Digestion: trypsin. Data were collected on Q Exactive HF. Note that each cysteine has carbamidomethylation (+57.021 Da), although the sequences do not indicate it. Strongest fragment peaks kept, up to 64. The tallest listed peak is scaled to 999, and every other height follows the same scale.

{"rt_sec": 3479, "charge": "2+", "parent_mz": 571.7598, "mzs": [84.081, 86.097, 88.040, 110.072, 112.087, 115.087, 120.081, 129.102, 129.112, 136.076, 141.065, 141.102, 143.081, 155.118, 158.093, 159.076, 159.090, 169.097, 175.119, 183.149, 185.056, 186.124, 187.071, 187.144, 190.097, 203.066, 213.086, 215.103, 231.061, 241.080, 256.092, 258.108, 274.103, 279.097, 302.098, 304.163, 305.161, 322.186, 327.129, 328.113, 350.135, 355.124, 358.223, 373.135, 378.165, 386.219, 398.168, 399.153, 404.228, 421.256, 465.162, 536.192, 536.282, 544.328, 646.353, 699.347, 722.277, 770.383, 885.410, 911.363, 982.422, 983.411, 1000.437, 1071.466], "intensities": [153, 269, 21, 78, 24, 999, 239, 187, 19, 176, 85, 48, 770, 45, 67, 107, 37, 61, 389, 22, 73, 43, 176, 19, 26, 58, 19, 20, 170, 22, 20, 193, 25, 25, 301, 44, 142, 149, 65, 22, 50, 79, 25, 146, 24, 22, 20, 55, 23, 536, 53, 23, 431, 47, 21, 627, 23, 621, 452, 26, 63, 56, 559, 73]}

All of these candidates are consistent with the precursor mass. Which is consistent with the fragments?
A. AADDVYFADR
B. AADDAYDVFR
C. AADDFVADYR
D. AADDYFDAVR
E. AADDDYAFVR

Pick B, AADDAYDVFR.

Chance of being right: 99%
Peak identities: imm D = 88.040 | imm R-17 = 112.087 | a2 = 115.087 | imm F = 120.081 | imm R = 129.112 | imm Y = 136.076 | b2 = 143.081 | y1-17 = 158.093 | internal-AD-28 = 159.076 | y1 = 175.119 | internal-AD = 187.071 | internal-DD-28 = 203.066 | internal-DV = 215.103 | internal-DD = 231.061 | b3 = 258.108 | internal-YD = 279.097 | internal-ADD = 302.098 | y2-17 = 305.161 | y2 = 322.186 | internal-DAY = 350.135 | b4-18 = 355.124 | b4 = 373.135 | internal-YDV = 378.165 | y3-17 = 404.228 | y3 = 421.256 | internal-DDAY = 465.162 | y4 = 536.282 | y5 = 699.347 | y6 = 770.383 | y7 = 885.410 | y8-18 = 982.422 | y8-17 = 983.411 | y8 = 1000.437 | y9 = 1071.466